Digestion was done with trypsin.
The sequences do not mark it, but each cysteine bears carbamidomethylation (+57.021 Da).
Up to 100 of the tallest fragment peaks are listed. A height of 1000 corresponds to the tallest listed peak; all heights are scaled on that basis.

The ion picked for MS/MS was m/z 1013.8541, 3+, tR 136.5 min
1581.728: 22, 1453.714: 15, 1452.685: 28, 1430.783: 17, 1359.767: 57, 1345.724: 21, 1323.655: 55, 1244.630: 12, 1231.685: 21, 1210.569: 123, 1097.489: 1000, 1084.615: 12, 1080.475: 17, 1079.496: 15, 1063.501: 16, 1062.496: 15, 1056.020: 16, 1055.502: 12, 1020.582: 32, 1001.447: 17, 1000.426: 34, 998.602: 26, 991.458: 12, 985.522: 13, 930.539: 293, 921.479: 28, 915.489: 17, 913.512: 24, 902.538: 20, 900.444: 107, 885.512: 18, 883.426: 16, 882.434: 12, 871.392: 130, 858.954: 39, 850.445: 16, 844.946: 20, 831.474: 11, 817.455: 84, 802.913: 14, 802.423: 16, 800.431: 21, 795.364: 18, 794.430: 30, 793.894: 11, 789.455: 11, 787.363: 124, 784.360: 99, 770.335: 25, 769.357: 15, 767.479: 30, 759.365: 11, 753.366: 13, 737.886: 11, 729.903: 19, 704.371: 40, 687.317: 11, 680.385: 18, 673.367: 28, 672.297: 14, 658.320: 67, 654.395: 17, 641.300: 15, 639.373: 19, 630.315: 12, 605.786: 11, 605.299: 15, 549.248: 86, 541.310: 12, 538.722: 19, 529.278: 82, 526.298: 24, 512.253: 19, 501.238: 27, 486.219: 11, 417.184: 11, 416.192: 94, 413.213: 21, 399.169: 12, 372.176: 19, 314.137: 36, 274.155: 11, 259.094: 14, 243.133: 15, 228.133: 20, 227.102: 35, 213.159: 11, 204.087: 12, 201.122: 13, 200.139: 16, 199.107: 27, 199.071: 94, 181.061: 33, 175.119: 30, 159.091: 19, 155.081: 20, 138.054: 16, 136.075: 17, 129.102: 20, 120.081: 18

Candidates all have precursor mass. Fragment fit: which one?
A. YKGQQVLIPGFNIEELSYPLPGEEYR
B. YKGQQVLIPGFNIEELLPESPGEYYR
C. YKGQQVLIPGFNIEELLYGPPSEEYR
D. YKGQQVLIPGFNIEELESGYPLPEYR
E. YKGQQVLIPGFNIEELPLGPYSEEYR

Candidate B. b and y ion matches: 19 for A, 26 for B, 21 for C, 19 for D and 21 for E.

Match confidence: confident, 99%
Assignments:
m/z 175.119: y1
m/z 501.238: y3
m/z 687.317: y5
m/z 784.360: y6
m/z 871.392: y7
m/z 1000.426: y8
m/z 1097.489: y9
m/z 549.248: y9^2
m/z 1210.569: y10
m/z 605.786: y10^2
m/z 1323.655: y11
m/z 1452.685: y12
m/z 1581.728: y13
m/z 1055.502: y18^2
m/z 605.299: b5
m/z 704.371: b6
m/z 817.455: b7
m/z 930.539: b8
m/z 1084.615: b10
m/z 1231.685: b11
m/z 1345.724: b12
m/z 673.367: b12^2
m/z 729.903: b13^2
m/z 794.430: b14^2
m/z 858.954: b15^2
m/z 915.489: b16^2
m/z 1080.475: y9-NH3
m/z 274.155: b2-H2O
m/z 800.431: b7-NH3
m/z 913.512: b8-NH3
m/z 850.445: b15-NH3^2
m/z 789.455: a7
m/z 902.538: a8
m/z 155.081: internal-PG
m/z 199.107: internal-PE-CO
m/z 200.139: internal-QV-CO
m/z 213.159: internal-VL
m/z 227.102: internal-PE
m/z 228.133: internal-QV
m/z 243.133: internal-IE
m/z 259.094: internal-EE
m/z 372.176: internal-IEE
m/z 413.213: internal-GQQV
m/z 416.192: internal-PGFN
m/z 486.219: internal-NIEE
m/z 529.278: internal-PGFNI
m/z 658.320: internal-PGFNIE
m/z 120.081: imm F
m/z 136.075: imm Y